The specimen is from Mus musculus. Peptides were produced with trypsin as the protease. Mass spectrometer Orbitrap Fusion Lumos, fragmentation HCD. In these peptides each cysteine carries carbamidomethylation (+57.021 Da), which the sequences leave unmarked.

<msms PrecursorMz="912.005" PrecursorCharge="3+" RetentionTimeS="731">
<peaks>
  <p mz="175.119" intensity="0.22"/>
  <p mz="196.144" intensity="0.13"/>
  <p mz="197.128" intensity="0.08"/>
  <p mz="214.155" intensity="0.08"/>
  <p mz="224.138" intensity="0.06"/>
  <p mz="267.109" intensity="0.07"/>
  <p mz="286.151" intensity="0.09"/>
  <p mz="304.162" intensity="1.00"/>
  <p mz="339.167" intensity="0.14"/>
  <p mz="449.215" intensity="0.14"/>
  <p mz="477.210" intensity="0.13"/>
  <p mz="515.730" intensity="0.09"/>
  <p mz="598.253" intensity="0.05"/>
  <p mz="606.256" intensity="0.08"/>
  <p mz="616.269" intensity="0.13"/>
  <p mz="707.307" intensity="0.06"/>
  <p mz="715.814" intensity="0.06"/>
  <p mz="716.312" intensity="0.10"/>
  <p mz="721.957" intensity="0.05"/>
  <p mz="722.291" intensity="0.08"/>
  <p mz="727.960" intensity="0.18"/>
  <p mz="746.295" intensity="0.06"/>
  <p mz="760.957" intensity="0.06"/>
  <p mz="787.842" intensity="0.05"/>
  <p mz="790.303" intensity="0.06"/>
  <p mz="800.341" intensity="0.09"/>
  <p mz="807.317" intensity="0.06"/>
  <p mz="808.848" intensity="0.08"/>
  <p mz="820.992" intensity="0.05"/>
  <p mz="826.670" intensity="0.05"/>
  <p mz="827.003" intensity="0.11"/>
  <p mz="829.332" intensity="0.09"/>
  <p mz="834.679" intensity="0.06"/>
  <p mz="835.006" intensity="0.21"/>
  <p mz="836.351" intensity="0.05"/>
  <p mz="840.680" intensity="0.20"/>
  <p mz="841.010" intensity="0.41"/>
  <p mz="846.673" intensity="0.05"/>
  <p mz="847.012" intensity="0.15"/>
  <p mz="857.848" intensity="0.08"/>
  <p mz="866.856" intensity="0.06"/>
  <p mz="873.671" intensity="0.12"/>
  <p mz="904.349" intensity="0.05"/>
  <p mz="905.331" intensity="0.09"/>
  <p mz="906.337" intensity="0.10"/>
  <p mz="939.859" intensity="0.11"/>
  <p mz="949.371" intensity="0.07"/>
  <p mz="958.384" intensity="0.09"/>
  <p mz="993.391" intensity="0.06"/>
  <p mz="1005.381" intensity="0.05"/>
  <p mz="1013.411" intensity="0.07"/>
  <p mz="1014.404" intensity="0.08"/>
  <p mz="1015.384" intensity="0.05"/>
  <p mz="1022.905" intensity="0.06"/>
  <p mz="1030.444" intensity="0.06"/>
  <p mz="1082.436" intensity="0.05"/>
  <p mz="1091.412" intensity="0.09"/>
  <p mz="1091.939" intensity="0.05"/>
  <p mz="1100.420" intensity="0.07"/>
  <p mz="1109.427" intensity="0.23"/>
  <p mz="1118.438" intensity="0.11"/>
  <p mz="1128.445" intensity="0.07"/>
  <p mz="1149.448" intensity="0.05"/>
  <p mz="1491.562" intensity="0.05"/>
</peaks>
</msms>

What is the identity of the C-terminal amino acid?
R, that is, arginine.

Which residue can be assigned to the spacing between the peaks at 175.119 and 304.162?
Spacing 129.043 -> glutamate (E), residue mass 129.043.

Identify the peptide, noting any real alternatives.
QLDHES(+79.97)DDADREDEERS(+79.97)QDER
Match confidence: 0.99

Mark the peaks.
y2 (304.162), b18-H3PO4++ (1109.427), y1 (175.119), b3-H2O (339.167), b4-NH3 (477.210), y5-H3PO4 (616.269), prec-NH3+++ (906.337), y11-H3PO4++ isotope (716.312), y8-H3PO4++ (515.730), b7 (905.331), y2-H2O (286.151), b5-NH3 (606.256), y13++ (857.848), a2 (214.155), y13-H3PO4++ (808.848), y8 (1128.445), y11-H3PO4++ (715.814), b7-H3PO4 (807.317), b9-H3PO4 (993.391), y8-H3PO4 (1030.444), b12++ (746.295), b2-H2O (224.138), b12 (1491.562)

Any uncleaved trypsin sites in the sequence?
Yes; the enzyme missed 2, after R11 and R16.